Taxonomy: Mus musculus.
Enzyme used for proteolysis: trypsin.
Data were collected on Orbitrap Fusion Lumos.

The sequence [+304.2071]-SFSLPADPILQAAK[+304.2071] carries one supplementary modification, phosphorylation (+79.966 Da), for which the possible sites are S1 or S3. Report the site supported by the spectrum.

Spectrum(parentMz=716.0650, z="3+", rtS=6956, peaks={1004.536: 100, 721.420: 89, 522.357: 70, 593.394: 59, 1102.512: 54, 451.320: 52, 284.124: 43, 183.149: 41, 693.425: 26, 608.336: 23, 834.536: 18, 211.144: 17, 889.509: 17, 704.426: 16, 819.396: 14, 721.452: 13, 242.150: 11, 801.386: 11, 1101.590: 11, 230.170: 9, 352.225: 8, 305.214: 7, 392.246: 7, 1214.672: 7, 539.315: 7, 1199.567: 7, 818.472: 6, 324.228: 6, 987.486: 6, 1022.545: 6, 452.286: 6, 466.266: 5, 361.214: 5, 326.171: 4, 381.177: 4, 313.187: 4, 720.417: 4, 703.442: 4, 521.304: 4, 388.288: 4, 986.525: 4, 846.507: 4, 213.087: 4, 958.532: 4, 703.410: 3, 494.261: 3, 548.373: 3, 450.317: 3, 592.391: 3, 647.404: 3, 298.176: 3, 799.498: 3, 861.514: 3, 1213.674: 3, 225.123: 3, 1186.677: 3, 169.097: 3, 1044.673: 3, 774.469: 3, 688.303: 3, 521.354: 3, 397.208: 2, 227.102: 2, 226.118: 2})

Agreement with b1 at 392.246 and b2 at 539.315 is found for S3 but not for S1. S3 is the site: [+304.2071]-SFS[+79.9663]LPADPILQAAK[+304.2071].

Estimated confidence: confident
Peak labels: 169.097 (internal PA); 183.149 (internal LP-CO); 211.144 (internal LP); 213.087 (internal DP); 242.150 (internal LQ); 284.124 (internal PAD); 305.214 (cleaved tag); 313.187 (internal LQA); 324.228 (internal PIL); 326.171 (internal DPI); 381.177 (internal PADP); 392.246 (b1); 397.208 (internal LPAD); 451.320 (y1); 452.286 (internal PILQ); 494.261 (internal PADPI); 521.304 (b2-H2O); 522.357 (y2); 539.315 (b2); 593.394 (y3); 608.336 (b3-H3PO4); 688.303 (b3-H2O); 703.442 (y4-H2O); 704.426 (y4-NH3); 721.420 (b4-H3PO4); 721.452 (y4); 801.386 (b4-H2O); 818.472 (b5-H3PO4); 819.396 (b4); 834.536 (y5); 889.509 (b6-H3PO4); 987.486 (b6); 1004.536 (b7-H3PO4); 1044.673 (y7); 1101.590 (b8-H3PO4); 1102.512 (b7); 1199.567 (b8); 1214.672 (b9-H3PO4)